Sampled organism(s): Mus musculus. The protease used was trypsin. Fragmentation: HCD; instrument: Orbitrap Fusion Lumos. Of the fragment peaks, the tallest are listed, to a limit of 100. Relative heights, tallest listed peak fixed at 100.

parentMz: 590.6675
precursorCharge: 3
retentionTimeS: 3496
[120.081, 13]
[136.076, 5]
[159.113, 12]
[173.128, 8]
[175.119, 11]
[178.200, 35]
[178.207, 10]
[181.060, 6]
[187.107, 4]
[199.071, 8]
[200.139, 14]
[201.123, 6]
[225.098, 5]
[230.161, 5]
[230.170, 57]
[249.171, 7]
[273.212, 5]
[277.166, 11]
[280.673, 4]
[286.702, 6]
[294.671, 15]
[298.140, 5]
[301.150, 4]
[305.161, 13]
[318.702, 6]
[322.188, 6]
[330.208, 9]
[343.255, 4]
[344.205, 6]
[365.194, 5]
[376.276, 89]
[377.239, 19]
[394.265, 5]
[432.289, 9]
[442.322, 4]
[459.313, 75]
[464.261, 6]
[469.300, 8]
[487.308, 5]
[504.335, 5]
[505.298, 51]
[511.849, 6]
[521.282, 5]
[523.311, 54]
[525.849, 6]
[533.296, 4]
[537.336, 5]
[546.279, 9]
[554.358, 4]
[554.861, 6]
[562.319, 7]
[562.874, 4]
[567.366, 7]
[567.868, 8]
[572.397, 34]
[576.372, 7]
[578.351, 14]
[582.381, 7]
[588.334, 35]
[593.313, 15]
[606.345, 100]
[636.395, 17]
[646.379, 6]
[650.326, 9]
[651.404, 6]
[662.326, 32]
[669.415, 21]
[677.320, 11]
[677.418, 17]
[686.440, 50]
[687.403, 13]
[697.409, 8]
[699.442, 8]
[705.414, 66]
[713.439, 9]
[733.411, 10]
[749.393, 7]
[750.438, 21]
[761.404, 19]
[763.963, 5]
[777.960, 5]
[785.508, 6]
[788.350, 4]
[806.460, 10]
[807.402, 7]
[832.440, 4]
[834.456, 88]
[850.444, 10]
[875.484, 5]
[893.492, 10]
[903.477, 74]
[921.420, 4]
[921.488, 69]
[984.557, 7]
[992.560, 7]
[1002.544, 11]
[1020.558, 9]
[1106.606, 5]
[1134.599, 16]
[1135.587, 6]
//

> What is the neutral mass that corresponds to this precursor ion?
Subtract 1.00728 from the m/z and multiply the result by 3: 1768.981 Da.

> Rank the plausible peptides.
(+229.16)-FQTVESVNLM(+15.99)K(+229.16)
Conf.: 0.99

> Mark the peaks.
120.081 imm(F); 159.113 int. SV-CO; 173.128 int. TV-CO; 187.107 int. SV; 201.123 int. TV; 230.170 intact tag; 286.702 y3-CH4SO++; 301.150 int. SVN; 318.702 y3++; 376.276 y1; 377.239 b1; 459.313 y2-CH4SO; 505.298 b2; 523.311 y2; 533.296 y7++; 572.397 y3-CH4SO; 578.351 a3; 588.334 b3-H2O; 606.345 b3; 636.395 y3; 677.418 a4; 686.440 y4-CH4SO; 687.403 b4-H2O; 705.414 b4; 733.411 y4-NH3; 750.438 y4; 785.508 y5-CH4SO; 806.460 a5; 834.456 b5; 893.492 a6; 903.477 b6-H2O; 921.488 b6; 992.560 a7; 1002.544 b7-H2O; 1020.558 b7; 1106.606 a8; 1134.599 b8

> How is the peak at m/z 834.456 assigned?
Peak m/z 834.456 -> b5: the first 5 residues (FQTVE), charge 1+.